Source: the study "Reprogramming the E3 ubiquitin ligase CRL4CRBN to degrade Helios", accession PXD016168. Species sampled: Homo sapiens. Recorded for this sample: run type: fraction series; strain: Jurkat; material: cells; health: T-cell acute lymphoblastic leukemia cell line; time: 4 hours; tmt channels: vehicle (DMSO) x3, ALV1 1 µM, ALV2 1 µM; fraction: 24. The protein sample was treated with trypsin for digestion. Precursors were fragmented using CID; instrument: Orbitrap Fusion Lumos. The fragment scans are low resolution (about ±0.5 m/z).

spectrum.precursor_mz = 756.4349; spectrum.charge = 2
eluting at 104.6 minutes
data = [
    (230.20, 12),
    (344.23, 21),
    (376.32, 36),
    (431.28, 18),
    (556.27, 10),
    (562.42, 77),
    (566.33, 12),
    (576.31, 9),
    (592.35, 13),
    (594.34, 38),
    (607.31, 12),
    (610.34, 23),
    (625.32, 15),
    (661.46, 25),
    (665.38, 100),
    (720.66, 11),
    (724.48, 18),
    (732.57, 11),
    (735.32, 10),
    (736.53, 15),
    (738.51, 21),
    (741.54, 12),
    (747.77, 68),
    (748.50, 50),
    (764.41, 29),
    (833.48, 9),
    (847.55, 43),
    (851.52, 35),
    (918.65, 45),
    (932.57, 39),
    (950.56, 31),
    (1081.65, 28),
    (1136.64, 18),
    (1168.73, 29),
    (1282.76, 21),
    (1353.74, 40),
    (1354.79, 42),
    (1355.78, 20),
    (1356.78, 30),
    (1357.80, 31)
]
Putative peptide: [+229.1629]-NSYAVSVWK[+229.1629]
ID confidence: high
Modifications: a TMT 6/10/11-plex tag on the N-terminus and a TMT 6/10/11-plex tag on K9; Molecular formula: C65[13C]8H112N14[15N]2O18; Monoisotopic mass: 1510.8550 Da; Precursor error: +0.2 ppm; Bond coverage: 8 of 8; Protein match: Serine/threonine-protein kinase SMG1 (SMG1, Q96Q15); Position in protein: 3606-3614; Species: Homo sapiens; Stretches of unproven order: none
Fragment matches:
b1+	344.23
y1+	376.32
b2+	431.28
y2+	562.42
a3+	566.33
b3-H2O+	576.31
b3+	594.34
y3+	661.46
b4+	665.38
prec-H2O++	747.77
y4+	748.50
b5+	764.41
b6-H2O+	833.48
y5+	847.55
b6+	851.52
y6+	918.65
b7-H2O+	932.57
b7+	950.56
y7+	1081.65
b8+	1136.64
y8+	1168.73